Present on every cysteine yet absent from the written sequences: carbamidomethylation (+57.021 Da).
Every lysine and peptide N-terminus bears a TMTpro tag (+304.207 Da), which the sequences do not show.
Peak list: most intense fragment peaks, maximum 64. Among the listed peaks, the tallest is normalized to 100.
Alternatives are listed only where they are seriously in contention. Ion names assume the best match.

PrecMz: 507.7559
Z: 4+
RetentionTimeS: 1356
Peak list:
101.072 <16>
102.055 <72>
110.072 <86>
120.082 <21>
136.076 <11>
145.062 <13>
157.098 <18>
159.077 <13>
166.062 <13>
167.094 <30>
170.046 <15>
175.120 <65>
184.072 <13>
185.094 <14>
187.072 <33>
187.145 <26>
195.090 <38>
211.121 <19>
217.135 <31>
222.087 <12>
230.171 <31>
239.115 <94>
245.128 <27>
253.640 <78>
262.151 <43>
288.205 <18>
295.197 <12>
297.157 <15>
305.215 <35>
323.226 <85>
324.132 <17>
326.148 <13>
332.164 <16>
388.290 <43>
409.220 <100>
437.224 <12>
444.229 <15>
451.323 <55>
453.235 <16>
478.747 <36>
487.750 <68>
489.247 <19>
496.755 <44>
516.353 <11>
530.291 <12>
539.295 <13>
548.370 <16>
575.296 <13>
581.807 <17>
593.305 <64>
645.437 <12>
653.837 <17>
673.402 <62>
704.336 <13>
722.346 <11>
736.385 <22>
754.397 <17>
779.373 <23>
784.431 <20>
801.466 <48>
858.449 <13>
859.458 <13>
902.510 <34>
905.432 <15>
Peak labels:
mz,ion
175.120,y1 +R
262.151,y2 +S
409.220,y3 +F
253.640,y4++ +P
593.305,y5 +S
297.157,y5++
722.346,y6 +E
779.373,y7 +G
453.235,b6++
496.755,b7++ +S
581.807,b9++ +IG
653.837,b11++ +SG
245.128,y2-NH3
489.247,y4-NH3
575.296,y5-H2O
704.336,y6-H2O
444.229,b6-H2O++
487.750,b7-H2O++
326.148,int HST
332.164,int SPF
102.055,imm. E
110.072,imm. H
120.082,imm. F
305.215,whole tag
Candidate peptides:
1. THSTSSSIGSGESPFSR | 99%
Elemental formula: C78[13C]7H135N23[15N]2O32
Precursor error: +3.2 ppm
Bonds covered: 10 of 16
Source protein: Protein NDRG3 (Ndrg3, Q9QYF9)
Protein positions: 329-345
Precursor neutral mass: 2026.994 Da

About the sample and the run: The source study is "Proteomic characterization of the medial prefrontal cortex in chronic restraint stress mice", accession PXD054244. The sample derives from Mus musculus. Experimental condition: material: medial prefrontal cortex. The enzyme used for digestion was trypsin. The peptides were measured on Orbitrap Fusion Lumos.